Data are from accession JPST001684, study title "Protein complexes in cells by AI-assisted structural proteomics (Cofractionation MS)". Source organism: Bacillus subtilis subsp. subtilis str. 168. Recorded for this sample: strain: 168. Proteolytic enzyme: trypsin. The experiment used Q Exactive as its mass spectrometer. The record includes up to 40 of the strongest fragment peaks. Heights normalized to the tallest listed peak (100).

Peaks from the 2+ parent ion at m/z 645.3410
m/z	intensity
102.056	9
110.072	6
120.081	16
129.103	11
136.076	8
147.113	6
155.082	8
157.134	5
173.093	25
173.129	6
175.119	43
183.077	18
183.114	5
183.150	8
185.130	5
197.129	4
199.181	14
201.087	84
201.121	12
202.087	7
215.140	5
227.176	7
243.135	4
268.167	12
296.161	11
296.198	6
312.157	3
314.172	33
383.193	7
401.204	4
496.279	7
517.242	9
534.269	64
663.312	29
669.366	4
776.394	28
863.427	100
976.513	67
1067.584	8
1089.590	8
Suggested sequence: EAILSIEPFDR
Match confidence: 99%
Modified residues: none
Formula: C58H92N14O19
Calculated monoisotopic mass: 1288.6663 Da
Precursor mass error: +0.9 ppm
Share of listed intensity explained: 82%
Bond coverage: 7 of 10
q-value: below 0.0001
Protein match: Isochorismate synthase DhbC (dhbC, P45744)
Organism: Bacillus subtilis
Precursor neutral mass: 1288.667 Da
Residues whose order the peaks leave open: E1-A2, P8-D10
Peak labels: 102.056 a1, 120.081 immonium F, 157.134 int. AI-CO, 173.093 a2, 175.119 y1, 183.077 b2-H2O, 185.130 int. AI, 199.181 int. IL-CO, 201.087 b2, 215.140 int. IE-CO, 227.176 int. IL, 243.135 int. IE, 296.161 b3-H2O, 314.172 b3, 496.279 b5-H2O, 517.242 y4-NH3, 534.269 y4, 663.312 y5, 776.394 y6, 863.427 y7, 976.513 y8, 1089.590 y9